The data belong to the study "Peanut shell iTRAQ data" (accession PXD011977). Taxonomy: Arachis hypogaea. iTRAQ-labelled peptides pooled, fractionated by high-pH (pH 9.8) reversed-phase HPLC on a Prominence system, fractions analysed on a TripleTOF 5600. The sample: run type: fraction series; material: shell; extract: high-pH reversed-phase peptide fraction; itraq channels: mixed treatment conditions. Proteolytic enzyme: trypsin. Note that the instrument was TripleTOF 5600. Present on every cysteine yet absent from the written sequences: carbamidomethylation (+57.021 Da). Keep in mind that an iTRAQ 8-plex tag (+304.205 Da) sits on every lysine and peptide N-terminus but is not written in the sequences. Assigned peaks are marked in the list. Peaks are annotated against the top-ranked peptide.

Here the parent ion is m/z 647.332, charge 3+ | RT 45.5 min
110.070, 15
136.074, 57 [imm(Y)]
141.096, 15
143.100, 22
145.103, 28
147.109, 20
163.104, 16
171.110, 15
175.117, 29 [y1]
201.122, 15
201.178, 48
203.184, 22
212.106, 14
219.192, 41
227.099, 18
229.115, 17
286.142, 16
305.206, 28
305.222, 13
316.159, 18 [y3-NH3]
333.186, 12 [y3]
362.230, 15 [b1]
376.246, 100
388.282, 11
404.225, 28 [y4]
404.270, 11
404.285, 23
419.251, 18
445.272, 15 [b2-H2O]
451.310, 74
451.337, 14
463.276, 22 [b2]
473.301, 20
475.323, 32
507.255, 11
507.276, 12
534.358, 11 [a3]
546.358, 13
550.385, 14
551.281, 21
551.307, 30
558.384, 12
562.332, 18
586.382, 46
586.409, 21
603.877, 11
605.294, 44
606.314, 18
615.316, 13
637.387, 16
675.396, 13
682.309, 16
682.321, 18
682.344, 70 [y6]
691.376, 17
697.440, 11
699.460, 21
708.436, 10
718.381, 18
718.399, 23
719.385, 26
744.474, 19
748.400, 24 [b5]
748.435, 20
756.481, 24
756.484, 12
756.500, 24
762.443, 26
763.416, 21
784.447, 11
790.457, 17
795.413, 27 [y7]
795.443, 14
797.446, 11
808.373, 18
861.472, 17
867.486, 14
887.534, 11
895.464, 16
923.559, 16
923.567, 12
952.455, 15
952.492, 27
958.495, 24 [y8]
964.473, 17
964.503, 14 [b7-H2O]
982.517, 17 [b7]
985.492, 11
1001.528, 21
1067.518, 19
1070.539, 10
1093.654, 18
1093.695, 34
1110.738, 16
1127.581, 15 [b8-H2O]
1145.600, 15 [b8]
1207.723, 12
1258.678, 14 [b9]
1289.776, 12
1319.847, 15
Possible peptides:
* GTVEGFSYIMFATGR - secure, 99%
PTMs: only the fixed ones | Formula: C81[13C]7H134N21[15N]O25S | Explained intensity: 20% | Source protein: Glutathione reductase (Ahy_A06g026393, A0A445CKD7) | Protein positions: 330-344 | Species: Arachis hypogaea